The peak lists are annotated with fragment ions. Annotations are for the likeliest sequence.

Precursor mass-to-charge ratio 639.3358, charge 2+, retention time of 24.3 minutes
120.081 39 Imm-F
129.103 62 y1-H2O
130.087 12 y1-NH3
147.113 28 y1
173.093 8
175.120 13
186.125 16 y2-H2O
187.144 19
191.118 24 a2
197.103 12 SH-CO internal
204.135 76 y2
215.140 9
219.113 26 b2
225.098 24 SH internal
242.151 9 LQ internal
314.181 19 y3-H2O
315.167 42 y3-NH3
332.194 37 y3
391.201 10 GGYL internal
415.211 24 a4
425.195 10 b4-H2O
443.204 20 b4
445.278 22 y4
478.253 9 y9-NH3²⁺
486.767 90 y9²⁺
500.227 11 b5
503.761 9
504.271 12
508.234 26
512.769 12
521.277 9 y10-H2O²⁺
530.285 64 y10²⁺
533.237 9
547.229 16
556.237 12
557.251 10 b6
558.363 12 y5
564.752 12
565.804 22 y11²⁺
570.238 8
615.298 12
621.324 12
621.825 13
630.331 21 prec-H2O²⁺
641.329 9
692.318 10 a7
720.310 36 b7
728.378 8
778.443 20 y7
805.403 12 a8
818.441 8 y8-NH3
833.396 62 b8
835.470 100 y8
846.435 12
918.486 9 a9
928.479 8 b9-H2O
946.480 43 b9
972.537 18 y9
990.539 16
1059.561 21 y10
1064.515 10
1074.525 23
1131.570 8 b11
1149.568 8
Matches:
1) FASHGGYLLQGK: 99%
Formula: C59H88N16O16
Precursor error: +0.5 ppm
Matched intensity: 79%
Bond coverage: 11 of 11
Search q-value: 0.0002
Observed mass: 1276.657 Da

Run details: The digesting enzyme was trypsin. Peptides were fragmented with HCD and the spectra were recorded on LTQ Orbitrap Elite.